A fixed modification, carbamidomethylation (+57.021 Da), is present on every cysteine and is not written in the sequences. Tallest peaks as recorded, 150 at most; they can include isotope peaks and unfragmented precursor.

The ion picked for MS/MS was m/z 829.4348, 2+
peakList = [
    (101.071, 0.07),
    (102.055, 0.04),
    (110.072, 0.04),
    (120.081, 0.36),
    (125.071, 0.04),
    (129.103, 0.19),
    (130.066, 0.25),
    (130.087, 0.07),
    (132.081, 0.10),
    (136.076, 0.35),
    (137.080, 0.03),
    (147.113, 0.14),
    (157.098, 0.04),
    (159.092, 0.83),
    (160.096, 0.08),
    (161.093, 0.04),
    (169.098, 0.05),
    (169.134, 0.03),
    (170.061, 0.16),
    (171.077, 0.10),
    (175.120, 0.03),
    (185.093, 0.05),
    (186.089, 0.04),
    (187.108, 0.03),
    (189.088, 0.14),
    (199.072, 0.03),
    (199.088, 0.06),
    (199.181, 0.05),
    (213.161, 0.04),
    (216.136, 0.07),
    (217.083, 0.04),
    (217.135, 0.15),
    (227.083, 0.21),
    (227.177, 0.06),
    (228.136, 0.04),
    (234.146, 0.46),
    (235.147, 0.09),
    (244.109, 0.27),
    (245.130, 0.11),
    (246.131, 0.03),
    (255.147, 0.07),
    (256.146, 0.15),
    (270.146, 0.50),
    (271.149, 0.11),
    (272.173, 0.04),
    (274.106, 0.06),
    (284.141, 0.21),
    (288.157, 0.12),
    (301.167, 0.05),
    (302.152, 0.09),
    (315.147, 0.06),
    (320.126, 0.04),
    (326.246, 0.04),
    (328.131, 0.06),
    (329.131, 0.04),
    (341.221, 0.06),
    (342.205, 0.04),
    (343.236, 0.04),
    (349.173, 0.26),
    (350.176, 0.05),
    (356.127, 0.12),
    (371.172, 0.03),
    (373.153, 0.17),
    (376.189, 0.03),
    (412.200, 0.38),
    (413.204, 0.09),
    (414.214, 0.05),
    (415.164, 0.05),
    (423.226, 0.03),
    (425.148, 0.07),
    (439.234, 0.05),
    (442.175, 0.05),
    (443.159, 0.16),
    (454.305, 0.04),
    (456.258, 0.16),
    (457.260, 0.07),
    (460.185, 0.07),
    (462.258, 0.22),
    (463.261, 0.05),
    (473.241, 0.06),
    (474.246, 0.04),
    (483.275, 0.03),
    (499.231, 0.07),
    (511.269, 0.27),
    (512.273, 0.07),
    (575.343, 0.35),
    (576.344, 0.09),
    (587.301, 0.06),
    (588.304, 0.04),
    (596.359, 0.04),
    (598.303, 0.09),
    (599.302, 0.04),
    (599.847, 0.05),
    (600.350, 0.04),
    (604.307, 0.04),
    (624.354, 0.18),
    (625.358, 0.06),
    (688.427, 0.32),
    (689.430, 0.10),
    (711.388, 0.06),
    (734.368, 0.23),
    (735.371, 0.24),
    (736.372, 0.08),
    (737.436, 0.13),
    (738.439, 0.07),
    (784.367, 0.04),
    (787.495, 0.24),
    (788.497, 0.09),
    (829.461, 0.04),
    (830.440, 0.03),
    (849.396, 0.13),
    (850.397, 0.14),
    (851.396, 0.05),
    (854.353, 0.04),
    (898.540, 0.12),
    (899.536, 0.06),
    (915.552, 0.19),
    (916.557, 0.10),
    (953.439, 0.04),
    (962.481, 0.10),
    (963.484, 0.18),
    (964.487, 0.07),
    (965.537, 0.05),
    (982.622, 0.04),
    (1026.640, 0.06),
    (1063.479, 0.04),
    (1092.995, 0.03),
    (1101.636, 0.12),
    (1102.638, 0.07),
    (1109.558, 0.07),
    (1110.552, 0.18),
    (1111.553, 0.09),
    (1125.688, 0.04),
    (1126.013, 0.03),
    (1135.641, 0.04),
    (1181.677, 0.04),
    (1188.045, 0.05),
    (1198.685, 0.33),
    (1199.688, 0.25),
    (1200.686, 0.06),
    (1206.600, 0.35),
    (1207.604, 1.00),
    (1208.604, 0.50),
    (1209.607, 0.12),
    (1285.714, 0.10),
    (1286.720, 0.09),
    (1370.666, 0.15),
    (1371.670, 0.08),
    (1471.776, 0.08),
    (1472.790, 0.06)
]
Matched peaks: 147.113 -> y1 | 234.146 -> y2 | 349.173 -> y3 | 462.258 -> y4 | 575.343 -> y5 | 688.427 -> y6 | 787.495 -> y7 | 915.552 -> y8 | 1101.636 -> y9 | 1198.685 -> y10 | 599.847 -> y10++ | 1285.714 -> y11 | 1471.776 -> y13 | 244.109 -> b2 | 373.153 -> b3 | 460.185 -> b4 | 129.103 -> y1-H2O | 130.087 -> y1-NH3 | 216.136 -> y2-H2O | 442.175 -> b4-H2O | 854.353 -> b7-NH3 | 274.106 -> internal GES | 326.246 -> internal VIL | 341.221 -> internal QVI | 342.205 -> internal LLD | 371.172 -> internal SPW | 412.200 -> internal PWQ | 414.214 -> internal WQV | 454.305 -> internal QVIL | 499.231 -> internal SPWQ | 511.269 -> internal PWQV | 624.354 -> internal PWQVI | 737.436 -> internal PWQVIL | 101.071 -> imm Q | 102.055 -> imm E | 159.092 -> imm W | 160.096 -> imm W iso1 | 235.147 -> y2 iso1 | 350.176 -> y3 iso1 | 413.204 -> internal PWQ iso1 | 463.261 -> y4 iso1 | 512.273 -> internal PWQV iso1 | 576.344 -> y5 iso1 | 600.350 -> y10++ iso1 | 625.358 -> internal PWQVI iso1 | 689.430 -> y6 iso1 | 738.439 -> internal PWQVIL iso1 | 788.497 -> y7 iso1 | 916.557 -> y8 iso1 | 1102.638 -> y9 iso1 | 1199.688 -> y10 iso1 | 1200.686 -> y10 iso2 | 1286.720 -> y11 iso1 | 1472.790 -> y13 iso1
Possible identities: {"WGESPWQVILLDSK": "99%"}
Mods: none; Formula: C78H116N18O22; Calculated mass: 1656.8512 Da; Mass error: +2.3 ppm; Backbone bonds with an ion: 13 of 13; Precursor neutral mass: 1656.855 Da
Likely also present: TSVYPFLDFMPSPR [z=2] - 175.120 -> y1 | 189.088 -> b2 | 272.173 -> y2 | 288.157 -> b3 | 456.258 -> y4 | 587.301 -> y5 | 734.368 -> y6 | 849.396 -> y7 | 962.481 -> y8 | 1206.600 -> y10

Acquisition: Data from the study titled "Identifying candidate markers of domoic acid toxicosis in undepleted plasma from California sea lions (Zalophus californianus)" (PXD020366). This one is from Zalophus californianus. The sample: material: plasma, undepleted. Digestion protease: trypsin. Data were collected on Orbitrap Fusion Lumos.